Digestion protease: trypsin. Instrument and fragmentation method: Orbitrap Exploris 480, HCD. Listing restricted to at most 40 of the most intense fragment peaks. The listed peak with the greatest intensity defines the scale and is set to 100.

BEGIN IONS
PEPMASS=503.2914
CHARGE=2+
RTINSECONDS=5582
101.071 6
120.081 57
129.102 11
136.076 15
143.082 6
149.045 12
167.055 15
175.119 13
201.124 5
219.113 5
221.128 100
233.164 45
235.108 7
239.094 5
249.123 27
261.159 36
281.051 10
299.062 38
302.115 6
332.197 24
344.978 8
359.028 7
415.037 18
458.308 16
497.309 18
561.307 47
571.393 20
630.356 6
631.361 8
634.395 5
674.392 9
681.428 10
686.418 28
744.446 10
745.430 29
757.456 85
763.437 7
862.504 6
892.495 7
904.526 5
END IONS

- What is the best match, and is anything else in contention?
  TFADLALVR [firm, 99%]

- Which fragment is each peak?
  120.08: imm F; 175.12: y1; 219.11: internal FA; 221.13: a2; 249.12: b2; 458.31: y4; 571.39: y5; 686.42: y6; 757.46: y7; 904.53: y8

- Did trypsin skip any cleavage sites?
  No missed sites.